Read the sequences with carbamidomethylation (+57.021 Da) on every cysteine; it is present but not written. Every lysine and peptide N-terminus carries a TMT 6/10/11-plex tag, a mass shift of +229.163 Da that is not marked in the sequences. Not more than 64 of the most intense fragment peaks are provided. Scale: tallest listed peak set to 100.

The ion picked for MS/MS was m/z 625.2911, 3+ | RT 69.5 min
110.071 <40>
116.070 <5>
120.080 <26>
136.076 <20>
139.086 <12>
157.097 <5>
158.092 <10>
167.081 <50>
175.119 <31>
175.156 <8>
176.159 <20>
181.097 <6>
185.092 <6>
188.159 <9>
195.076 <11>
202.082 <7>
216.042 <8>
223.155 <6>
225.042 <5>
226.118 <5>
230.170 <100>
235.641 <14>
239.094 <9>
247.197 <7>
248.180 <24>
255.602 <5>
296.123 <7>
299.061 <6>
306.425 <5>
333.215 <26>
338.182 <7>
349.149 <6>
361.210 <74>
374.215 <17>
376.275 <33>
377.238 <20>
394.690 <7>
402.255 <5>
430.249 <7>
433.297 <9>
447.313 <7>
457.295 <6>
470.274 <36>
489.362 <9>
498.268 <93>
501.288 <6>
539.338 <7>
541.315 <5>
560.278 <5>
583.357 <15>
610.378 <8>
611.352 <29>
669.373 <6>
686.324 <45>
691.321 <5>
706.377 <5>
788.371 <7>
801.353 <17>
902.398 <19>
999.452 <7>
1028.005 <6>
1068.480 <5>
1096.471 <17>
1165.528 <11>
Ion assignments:
  175.119 y1 +R
  338.182 y2 +Y
  686.324 y5 +SNF
  801.353 y6 +D
  902.398 y7 +T
  999.452 y8 +P
  361.210 b1 +M
  498.268 b2 +H
  611.352 b3 +L
  158.092 y1-NH3
  1068.480 y9-H3PO4
  1165.528 y10-H3PO4
  333.215 a1
  470.274 a2
  583.357 a3
  202.082 internal SN
  349.149 internal SNF
  110.071 imm(H)
  120.080 imm(F)
  136.076 imm(Y)
  230.170 tag ion
Match: MHLPS(ph)PTDSNFYR
Estimated probability: 99%
Mods: phosphorylation on S5 | Elemental formula: C77[13C]4H122N20[15N]O26PS | Theoretical neutral mass: 1872.8433 Da | Cleavages seen: 9 of 12 | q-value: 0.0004 | Precursor neutral mass: 1872.851 Da | Stretches of unproven order: P4-S5, S9-F11

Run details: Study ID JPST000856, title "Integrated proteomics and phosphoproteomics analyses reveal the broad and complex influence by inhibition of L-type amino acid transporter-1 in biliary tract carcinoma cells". The specimen is from Homo sapiens. Protease for the digest: trypsin. Run on Q Exactive.